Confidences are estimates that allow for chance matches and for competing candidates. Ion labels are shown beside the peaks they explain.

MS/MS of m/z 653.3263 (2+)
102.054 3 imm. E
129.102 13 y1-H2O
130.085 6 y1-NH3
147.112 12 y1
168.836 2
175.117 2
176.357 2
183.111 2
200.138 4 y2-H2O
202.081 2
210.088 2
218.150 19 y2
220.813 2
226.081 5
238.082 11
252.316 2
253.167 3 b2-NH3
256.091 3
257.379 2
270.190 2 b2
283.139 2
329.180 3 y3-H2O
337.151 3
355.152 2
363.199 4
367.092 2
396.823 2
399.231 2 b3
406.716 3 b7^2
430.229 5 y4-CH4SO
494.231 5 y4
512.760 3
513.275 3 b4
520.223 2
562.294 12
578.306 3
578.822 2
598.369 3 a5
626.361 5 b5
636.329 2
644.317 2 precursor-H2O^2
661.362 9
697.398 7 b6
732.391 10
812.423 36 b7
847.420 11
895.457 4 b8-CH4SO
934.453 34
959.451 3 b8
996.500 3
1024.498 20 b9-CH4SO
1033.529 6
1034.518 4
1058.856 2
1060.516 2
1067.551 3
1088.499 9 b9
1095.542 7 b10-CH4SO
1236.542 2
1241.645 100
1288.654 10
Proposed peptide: LRENLADM[Oxidation]EAK, probability 0.99
PTMs: oxidation on M8
Elemental formula: C53H92N16O20S
Share of listed intensity explained: 40%
Backbone bonds with an ion: 9 of 10
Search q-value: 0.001
Precursor neutral mass: 1304.638 Da

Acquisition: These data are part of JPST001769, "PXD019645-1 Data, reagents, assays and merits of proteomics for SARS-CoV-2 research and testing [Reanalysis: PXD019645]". Digestion was done with trypsin. Mass spectrometer used: Orbitrap Fusion Lumos.